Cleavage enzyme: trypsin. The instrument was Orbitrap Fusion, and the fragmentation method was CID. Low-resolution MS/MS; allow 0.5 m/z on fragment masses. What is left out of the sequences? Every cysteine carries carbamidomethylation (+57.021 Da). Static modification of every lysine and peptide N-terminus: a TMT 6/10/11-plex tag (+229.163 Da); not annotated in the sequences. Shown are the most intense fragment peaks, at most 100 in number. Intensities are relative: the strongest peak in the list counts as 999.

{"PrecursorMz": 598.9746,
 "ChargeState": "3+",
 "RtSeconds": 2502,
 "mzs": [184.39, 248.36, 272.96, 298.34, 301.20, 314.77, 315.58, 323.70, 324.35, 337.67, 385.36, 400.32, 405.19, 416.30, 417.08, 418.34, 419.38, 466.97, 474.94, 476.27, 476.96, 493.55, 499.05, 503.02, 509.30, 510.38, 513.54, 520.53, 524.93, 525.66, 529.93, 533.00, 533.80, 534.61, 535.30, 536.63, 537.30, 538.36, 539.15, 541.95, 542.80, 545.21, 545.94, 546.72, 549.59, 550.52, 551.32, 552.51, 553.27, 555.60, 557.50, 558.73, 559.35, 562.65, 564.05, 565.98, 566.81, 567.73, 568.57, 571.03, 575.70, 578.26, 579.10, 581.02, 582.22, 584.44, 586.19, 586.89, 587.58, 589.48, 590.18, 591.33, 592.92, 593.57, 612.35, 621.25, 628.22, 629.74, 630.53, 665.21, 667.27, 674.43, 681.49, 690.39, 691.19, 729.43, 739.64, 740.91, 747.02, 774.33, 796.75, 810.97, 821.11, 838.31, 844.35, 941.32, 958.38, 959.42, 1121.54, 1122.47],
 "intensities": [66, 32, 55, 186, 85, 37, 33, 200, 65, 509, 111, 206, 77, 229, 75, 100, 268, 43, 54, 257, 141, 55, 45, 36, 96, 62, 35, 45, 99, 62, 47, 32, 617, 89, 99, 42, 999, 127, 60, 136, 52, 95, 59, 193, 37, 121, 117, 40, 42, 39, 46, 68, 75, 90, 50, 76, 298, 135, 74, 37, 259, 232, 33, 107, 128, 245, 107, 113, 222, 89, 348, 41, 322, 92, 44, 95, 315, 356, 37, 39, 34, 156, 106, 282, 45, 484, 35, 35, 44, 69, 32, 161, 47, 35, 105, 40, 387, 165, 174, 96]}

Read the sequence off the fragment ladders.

At charge 3+, a precursor m/z of 598.9746 gives a neutral mass of 1793.902 Da.

y series, read from the C-terminus, starting from water plus a proton (19.018):
y? 416.30: +397.28 = a gap, left open
y? 628.22: +211.92 = a mass that would fit D + P, or L/I + V
y? 729.43: +101.21 = T
y? 844.35: +114.92 = D
y? 958.38: +114.03 = N
y? 1121.54: +163.16 = Y
Gap from the last y ion to MH+: 673.37 = a mass that would fit K(+229.16) + S, after taking off the terminal +229.16

Series: b; read from: N-terminus; start: a proton (1.007):
b1 301.20: +300.19 = A with the terminal +229.16
b2 400.32: +99.12 = V
b3 537.30: +136.98 = H
b4 674.43: +137.13 = H

Together the steps give AVHHYNDT[gap 211.92][gap 397.28], with each open stretch written as its mass.

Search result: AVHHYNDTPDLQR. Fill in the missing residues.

PD accounts for the 211.92 gap (calc. 212.080).
LQR accounts for the 397.28 gap (calc. 397.244).
Peptide mass: 1793.901 Da (calculated).

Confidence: 99%
Explained peaks: 537.30 -> b3, 533.80 -> b7++, 337.67 -> b4++, 729.43 -> y6, 958.38 -> y8, 629.74 -> y10++, 592.92 -> precursor-H2O+++, 628.22 -> y5, 690.39 -> b10++, 419.38 -> b5++, 476.27 -> b6++, 584.44 -> b8++, 416.30 -> y3, 400.32 -> b2, 1121.54 -> y9, 959.42 -> y8 isotope, 810.97 -> b12++, 674.43 -> b4, 538.36 -> b3 isotope, 681.49 -> b10-H2O++, 844.35 -> y7, 524.93 -> b7-H2O++, 509.30 -> a3, 1122.47 -> y9 isotope, 301.20 -> b1, 747.02 -> b11++